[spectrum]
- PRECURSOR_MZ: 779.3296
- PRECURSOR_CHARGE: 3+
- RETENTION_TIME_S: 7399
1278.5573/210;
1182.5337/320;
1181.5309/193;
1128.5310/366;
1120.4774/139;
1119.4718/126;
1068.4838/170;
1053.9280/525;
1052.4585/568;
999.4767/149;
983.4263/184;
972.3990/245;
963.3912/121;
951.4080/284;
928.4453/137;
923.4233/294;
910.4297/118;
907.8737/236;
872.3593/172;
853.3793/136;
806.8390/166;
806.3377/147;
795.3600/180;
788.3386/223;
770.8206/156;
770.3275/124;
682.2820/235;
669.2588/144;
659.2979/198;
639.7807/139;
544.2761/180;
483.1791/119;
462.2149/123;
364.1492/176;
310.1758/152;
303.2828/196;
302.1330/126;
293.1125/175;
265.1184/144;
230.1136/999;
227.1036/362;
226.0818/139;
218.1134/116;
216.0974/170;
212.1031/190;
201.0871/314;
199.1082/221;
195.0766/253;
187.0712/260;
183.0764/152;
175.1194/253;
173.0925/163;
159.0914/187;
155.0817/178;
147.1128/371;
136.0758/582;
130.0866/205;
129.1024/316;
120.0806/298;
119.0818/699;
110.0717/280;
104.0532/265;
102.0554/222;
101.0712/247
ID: EAGENWQENPETYEDSFYK [near certain, 99%]
Mods: none; Monoisotopic mass: 2334.9553 Da; Error: +5.0 ppm; Explained intensity: 42%; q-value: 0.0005; Source protein: Voltage-dependent calcium channel subunit alpha-2/delta-1 (CACNA2D1, P54289); Location: 747-765; Observed mass: 2334.967 Da
Peak identities: Q immonium = 101.0712 | a1 = 102.0554 | F immonium = 120.0806 | y1-H2O = 129.1024 | y1-NH3 = 130.0866 | Y immonium = 136.0758 | y1 = 147.1128 | W immonium = 159.0914 | a2 = 173.0925 | b2-H2O = 183.0764 | b2 = 201.0871 | a3 = 230.1136 | y2 = 310.1758 | b5-H2O = 483.1791 | y4 = 544.2761 | y10^2+ = 639.7807 | y5 = 659.2979 | b6-H2O = 669.2588 | y6-H2O = 770.3275 | y6 = 788.3386 | y7 = 951.4080 | y8 = 1052.4585 | y10 = 1278.5573

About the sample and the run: The biological source of the sample is Homo sapiens. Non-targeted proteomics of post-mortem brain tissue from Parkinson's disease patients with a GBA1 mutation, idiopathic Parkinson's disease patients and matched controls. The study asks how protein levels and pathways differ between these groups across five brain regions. Sample details: material: brain tissue; clinical group: control. Proteolysis was carried out with trypsin. For these measurements the instrument was Q Exactive HF and fragmentation was done by HCD.